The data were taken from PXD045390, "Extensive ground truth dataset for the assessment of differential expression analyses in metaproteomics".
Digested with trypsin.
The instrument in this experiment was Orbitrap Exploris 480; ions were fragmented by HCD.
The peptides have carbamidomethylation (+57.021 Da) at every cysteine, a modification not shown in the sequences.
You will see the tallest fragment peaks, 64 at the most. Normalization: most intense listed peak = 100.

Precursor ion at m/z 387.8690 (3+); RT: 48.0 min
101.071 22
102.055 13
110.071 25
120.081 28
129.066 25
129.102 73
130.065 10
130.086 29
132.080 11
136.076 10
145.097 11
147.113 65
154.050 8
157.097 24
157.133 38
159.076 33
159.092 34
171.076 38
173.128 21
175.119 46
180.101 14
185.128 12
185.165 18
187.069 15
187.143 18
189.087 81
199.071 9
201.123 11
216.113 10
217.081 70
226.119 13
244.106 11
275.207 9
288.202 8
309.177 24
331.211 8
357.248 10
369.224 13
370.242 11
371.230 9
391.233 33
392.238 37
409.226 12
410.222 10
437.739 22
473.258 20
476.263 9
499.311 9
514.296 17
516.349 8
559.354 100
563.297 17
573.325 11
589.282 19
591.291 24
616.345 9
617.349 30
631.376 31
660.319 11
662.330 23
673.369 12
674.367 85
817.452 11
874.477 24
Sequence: TDAGWDQLKK (0.99)
Modified residues: none; Formula: C51H80N14O17; Theoretical neutral mass: 1160.5826 Da; Matched intensity: 35%; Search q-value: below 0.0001; Neutral mass: 1160.585 Da; Order not fixed by the main ion series: T1-D2, Q7-L8
Matched peaks: 147.113: y1 +K | 275.207: y2 +K | 516.349: y4 +QL | 631.376: y5 +D | 817.452: y6 +W | 409.226: y6++ | 874.477: y7 +G | 437.739: y7++ | 473.258: y8++ +A | 217.081: b2 +TD | 129.102: y1-H2O | 130.086: y1-NH3 | 199.071: b2-H2O | 189.087: a2 | 370.242: QLK internal | 101.071: immonium Q | 159.092: immonium W